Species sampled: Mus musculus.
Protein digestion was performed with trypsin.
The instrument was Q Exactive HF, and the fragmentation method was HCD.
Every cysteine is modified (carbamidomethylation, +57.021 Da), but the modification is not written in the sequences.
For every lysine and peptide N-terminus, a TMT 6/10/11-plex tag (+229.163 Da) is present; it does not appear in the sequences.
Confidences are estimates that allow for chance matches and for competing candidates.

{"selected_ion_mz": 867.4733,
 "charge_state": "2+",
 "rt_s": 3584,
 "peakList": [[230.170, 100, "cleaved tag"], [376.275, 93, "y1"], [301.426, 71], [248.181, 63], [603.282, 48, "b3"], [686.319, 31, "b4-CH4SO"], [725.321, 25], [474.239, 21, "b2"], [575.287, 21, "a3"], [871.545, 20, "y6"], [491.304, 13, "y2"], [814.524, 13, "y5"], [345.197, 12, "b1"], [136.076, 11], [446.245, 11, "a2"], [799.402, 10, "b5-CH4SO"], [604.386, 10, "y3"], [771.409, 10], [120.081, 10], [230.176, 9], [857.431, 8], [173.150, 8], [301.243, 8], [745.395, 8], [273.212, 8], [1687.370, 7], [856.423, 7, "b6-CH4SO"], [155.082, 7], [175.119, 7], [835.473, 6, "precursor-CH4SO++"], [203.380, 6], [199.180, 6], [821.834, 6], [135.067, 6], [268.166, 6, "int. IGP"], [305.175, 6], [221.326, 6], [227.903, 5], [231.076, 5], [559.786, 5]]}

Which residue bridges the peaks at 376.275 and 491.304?
Delta = 115.029; match: aspartate (D) (residue mass 115.027).

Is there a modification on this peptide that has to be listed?
Yes. The peptide carries the following: oxidation on M4.

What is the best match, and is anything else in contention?
* DEEM(ox)IGPILDK, probability 99%